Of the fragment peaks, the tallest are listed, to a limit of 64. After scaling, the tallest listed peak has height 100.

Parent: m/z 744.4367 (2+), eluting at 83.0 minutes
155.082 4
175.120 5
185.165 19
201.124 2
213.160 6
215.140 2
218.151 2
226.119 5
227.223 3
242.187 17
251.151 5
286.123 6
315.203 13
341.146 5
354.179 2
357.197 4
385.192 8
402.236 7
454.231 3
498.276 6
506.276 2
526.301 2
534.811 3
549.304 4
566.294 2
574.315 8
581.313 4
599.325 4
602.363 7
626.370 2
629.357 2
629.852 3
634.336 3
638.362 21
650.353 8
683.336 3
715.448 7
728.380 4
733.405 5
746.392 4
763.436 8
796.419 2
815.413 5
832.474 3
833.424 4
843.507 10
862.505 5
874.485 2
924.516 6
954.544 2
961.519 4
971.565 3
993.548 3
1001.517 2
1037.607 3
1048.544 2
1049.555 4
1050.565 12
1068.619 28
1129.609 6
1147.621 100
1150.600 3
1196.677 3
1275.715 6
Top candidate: VLKPGMVLTFSPAK
Estimated probability: 0.99
PTMs: none
Chemical formula: C70H118N16O17S
Mass error: +0.5 ppm
Intensity explained: 64%
From protein: Elongation factor 1-alpha (eef1a1l3, Q7ZWA1)
Position in protein: 296-309
Protein's organism: Danio rerio
Specificity: one end was not made by the enzyme
Peak annotations: 155.082 [int. PG]; 185.165 [a2]; 201.124 [y2-NH3]; 213.160 [b2]; 215.140 [int. LT]; 218.151 [y2]; 242.187 [int. LK]; 286.123 [int. PGM]; 315.203 [y3]; 385.192 [int. PGMV]; 402.236 [y4]; 498.276 [int. PGMVL]; 549.304 [y5]; 574.315 [y11 2+]; 599.325 [int. PGMVLT]; 626.370 [b6]; 629.357 [y12-H2O 2+]; 629.852 [y12-NH3 2+]; 638.362 [y12 2+]; 650.353 [y6]; 763.436 [y7]; 862.505 [y8]; 993.548 [y9]; 1050.565 [y10]; 1129.609 [y11-H2O]; 1147.621 [y11]; 1275.715 [y12]

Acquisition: Taxonomy: Danio rerio. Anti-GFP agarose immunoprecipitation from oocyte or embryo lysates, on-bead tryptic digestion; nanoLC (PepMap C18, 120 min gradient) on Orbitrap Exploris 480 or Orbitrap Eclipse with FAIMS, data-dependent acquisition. Digested with trypsin. MS/MS fragmentation: HCD.